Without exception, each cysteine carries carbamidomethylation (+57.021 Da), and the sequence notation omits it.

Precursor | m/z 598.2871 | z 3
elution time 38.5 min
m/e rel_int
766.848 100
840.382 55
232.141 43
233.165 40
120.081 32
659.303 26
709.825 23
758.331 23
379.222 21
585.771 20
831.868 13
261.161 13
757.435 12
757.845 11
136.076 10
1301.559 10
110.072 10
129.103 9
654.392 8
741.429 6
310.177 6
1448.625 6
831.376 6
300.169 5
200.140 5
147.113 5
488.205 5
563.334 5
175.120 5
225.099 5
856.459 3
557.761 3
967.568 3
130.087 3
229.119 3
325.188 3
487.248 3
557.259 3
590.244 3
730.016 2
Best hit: IFNTFGPRMHMNDGR, 0.99
Elemental formula: C77H117N25O21S2
Calculated monoisotopic mass: 1791.8297 Da
Precursor mass error: +5.4 ppm
Share of listed intensity explained: 75%
Source protein: UDP-glucuronic acid decarboxylase 1 (UXS1, Q8NBZ7)
Location: 258-272
Residues whose order the peaks leave open: P7-D13
Peak labels: H immonium 110.072, F immonium 120.081, y(1) 175.120, y(2) 232.141, a(2) 233.165, b(2) 261.161, y(9)(2+) 557.259, y(9)(2+) iso1 557.761, y(10)(2+) 585.771, y(11)(2+) 659.303, y(12)(2+) 709.825, y(13)-H2O(2+) 757.845, y(13)-NH3(2+) 758.331, y(13)(2+) 766.848, y(14)-H2O(2+) 831.376, y(14)-NH3(2+) 831.868, y(14)(2+) 840.382

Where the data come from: The sample was obtained from Homo sapiens. The proteins underwent trypsin digestion. Note that fragmentation was by HCD.